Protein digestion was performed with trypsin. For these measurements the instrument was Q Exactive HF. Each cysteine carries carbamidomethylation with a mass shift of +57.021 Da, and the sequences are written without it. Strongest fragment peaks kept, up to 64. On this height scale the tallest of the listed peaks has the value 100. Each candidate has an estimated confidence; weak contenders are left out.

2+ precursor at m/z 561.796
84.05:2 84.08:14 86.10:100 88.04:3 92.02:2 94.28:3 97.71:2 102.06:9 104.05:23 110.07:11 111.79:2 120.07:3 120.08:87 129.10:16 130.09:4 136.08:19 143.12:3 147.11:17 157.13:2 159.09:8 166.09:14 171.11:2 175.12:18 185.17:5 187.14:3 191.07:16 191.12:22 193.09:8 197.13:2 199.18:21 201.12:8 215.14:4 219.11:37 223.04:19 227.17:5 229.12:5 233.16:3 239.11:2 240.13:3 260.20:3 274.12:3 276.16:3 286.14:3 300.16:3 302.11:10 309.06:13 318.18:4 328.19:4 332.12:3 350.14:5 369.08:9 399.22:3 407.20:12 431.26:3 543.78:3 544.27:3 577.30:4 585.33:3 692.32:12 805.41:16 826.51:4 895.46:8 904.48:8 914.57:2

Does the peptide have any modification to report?
No, none.

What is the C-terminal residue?
It is lysine (K).

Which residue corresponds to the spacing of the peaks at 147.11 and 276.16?
The spacing of 129.05 matches glutamate (E), whose residue mass is 129.04.

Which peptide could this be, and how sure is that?
FAVLDAVMEK
Confidence in the match: high

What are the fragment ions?
84.05,imm E-H2O
84.08,imm K-NH3
86.10,imm L/I
88.04,imm D
102.06,imm E
104.05,imm M
120.08,imm F
129.10,y1-H2O
130.09,y1-NH3
143.12,internal-AV-CO
147.11,y1
171.11,internal-AV
191.12,a2
201.12,internal-LD-CO
219.11,b2
229.12,internal-LD
276.16,y2
286.14,internal-DAV
300.16,internal-LDA
318.18,b3
328.19,internal-VLD
399.22,internal-AVLD
407.20,y3
431.26,b4
577.30,y5
692.32,y6
805.41,y7
904.48,y8

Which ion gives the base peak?
mz=86.10; ion=imm L/I; description=the immonium ion of leucine or isoleucine

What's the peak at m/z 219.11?
The ion b2 gives the peak at m/z 219.11; it corresponds to the first 2 residues (FA), charge 1+.

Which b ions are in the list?
b2, b3 and b4.

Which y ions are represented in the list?
y1, y2, y3, y5, y6, y7 and y8.